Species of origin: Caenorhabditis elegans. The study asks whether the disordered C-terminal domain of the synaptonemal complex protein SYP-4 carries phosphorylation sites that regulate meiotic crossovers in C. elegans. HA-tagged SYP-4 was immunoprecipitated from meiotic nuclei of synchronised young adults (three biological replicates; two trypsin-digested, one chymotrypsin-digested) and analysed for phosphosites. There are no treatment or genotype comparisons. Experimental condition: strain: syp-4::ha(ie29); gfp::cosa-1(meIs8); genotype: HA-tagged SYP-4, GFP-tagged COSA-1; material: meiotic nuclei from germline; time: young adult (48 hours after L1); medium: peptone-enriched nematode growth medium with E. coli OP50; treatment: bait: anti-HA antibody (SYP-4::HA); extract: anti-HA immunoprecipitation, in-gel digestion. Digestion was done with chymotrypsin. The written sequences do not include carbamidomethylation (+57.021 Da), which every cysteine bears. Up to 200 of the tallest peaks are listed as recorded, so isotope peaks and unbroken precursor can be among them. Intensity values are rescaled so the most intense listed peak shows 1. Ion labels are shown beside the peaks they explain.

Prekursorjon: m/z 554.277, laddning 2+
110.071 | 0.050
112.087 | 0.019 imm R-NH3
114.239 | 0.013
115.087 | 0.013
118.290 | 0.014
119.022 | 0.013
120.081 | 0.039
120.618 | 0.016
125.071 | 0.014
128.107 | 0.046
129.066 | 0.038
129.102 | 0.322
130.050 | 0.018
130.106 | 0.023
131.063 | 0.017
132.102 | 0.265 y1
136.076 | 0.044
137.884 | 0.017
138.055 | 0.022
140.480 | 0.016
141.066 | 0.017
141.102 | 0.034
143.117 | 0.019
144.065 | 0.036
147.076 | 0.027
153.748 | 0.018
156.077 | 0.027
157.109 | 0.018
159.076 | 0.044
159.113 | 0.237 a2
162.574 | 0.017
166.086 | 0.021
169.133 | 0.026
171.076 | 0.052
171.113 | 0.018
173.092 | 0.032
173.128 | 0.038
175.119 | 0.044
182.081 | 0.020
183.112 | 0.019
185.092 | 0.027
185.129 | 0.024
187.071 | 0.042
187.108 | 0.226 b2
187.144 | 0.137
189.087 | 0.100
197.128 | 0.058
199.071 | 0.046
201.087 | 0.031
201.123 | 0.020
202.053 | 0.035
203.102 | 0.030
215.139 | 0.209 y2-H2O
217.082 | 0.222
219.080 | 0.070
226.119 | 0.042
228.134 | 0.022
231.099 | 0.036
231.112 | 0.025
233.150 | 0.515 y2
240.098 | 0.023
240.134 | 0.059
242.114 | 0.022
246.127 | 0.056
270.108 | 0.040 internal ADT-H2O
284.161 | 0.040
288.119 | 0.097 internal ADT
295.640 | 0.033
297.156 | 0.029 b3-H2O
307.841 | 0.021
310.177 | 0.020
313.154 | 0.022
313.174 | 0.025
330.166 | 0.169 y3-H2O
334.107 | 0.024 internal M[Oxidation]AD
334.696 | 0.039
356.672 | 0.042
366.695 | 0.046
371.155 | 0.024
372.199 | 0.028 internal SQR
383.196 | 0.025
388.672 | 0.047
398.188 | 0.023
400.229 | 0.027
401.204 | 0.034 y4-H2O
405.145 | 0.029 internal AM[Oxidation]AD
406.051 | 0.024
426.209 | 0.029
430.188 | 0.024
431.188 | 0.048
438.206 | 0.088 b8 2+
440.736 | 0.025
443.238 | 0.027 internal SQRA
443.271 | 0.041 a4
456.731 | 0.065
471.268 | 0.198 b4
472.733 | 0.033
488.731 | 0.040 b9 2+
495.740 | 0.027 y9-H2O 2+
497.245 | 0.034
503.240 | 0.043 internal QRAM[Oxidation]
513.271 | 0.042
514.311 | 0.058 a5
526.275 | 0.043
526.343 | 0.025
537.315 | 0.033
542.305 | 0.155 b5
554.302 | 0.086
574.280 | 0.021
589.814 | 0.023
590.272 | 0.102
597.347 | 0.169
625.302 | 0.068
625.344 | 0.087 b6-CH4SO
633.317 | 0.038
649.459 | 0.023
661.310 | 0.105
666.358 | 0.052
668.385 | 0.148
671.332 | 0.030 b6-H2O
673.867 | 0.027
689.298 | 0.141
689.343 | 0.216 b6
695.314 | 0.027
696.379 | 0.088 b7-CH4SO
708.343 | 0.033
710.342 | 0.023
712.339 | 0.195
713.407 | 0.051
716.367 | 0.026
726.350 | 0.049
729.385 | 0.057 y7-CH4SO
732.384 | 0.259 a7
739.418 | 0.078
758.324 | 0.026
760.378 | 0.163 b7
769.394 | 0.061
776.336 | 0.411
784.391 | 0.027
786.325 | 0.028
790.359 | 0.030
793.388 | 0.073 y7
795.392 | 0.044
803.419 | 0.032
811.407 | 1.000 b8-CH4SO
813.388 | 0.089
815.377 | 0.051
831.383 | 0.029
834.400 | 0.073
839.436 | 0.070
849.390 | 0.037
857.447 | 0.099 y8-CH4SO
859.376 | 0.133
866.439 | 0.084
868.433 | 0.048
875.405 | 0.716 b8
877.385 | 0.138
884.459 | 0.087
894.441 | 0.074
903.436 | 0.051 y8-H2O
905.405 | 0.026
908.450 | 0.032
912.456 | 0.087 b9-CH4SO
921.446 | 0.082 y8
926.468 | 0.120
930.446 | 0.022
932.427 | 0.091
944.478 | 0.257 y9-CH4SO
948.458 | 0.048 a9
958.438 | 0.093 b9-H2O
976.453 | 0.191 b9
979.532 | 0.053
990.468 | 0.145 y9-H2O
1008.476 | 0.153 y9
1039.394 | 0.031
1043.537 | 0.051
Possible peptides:
1. VSQRAM[Oxidation]ADTL - 99%
Modifications: oxidation on M6
Monoisotopic mass: 1106.5390 Da
Matched intensity: 49%
Bond coverage: 9 of 9
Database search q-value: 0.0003
Measured neutral mass: 1106.539 Da